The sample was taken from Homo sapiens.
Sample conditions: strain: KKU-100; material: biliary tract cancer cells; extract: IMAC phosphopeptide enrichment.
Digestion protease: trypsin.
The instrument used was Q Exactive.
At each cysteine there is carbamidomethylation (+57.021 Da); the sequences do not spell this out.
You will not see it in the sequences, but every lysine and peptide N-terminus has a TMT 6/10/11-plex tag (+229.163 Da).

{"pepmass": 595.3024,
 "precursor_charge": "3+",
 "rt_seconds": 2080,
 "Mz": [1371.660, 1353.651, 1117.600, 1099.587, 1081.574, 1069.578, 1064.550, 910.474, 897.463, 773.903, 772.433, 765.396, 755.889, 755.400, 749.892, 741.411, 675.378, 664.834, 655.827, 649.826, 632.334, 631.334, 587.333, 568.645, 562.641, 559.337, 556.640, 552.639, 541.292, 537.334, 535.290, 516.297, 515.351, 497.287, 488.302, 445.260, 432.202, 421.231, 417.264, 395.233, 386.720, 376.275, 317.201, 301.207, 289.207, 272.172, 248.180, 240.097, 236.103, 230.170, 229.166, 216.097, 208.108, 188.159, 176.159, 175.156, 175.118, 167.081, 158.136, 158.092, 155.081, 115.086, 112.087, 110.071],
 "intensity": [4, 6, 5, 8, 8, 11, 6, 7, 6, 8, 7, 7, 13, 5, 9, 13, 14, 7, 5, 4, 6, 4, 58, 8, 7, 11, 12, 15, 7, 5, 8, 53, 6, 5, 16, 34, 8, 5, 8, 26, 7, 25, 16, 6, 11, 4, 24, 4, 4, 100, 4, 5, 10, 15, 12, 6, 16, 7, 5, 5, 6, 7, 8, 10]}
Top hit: SQNGRLY[Phospho]S[Phospho]IK (0.90)
Formula: C66[13C]8H126N18[15N]2O26P2
Calculated monoisotopic mass: 1782.8836 Da
Explained intensity: 30%
Cleavages seen: 4 of 9
Source protein: Angiopoietin-related protein 3 (ANGPTL3, Q9Y5C1)
Precursor neutral mass: 1782.885 Da
Ions assigned:
- 112.09: imm(R-NH3)
- 230.17: whole tag
- 289.21: a1
- 317.20: b1
- 376.28: y1
- 386.72: b5^2+
- 417.26: a2
- 445.26: b2
- 541.29: b3-H2O
- 562.64: precursor-H3PO4^3+
- 655.83: b9-H3PO4^2+
- 755.40: b5-NH3